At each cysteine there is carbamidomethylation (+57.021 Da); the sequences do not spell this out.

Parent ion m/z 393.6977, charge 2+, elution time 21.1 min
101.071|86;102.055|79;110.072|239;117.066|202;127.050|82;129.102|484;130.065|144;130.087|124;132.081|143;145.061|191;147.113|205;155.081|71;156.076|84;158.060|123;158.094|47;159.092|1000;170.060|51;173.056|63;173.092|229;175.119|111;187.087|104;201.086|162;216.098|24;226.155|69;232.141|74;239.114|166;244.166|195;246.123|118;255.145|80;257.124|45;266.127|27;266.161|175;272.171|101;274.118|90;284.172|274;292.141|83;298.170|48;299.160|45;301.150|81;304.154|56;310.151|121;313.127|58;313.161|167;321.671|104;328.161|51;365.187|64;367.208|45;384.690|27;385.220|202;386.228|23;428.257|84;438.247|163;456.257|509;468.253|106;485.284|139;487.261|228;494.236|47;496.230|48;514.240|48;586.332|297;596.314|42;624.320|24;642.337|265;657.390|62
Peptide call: GSWATHK
Confidence in the match: 99%
Close rivals: none
Calculated mass: 785.3820 Da; Precursor mass error: -1.5 ppm; Matched intensity: 64%; Backbone bonds with an ion: 6 of 6; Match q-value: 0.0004; Protein match: Methionine aminopeptidase 1 (METAP1, P53582); Protein positions: 43-49; Species: Homo sapiens; Precursor neutral mass: 785.381 Da
Assigned peaks: 110.072 (immonium H); 117.066 (a2); 127.050 (b2-18); 129.102 (y1-18); 130.087 (y1-17); 145.061 (b2); 147.113 (y1); 155.081 (internal AT-18); 159.092 (immonium W); 173.092 (internal AT); 239.114 (internal TH); 246.123 (internal SW-28); 266.161 (y2-18); 274.118 (internal SW); 284.172 (y2); 292.141 (internal ATH-18); 310.151 (internal ATH); 313.127 (b3-18); 313.161 (y5-17(2+)); 321.671 (y5(2+)); 365.187 (y6(2+)); 367.208 (y3-18); 384.690 (precursor-18(2+)); 385.220 (y3); 438.247 (y4-18); 456.257 (y4); 496.230 (internal WATH); 624.320 (y5-18); 642.337 (y5)

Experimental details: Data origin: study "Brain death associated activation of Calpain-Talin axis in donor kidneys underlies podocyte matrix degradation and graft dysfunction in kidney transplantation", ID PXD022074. The biological source of the sample is Homo sapiens. Enzyme: trypsin. Tandem mass spectra were obtained on Q Exactive HF.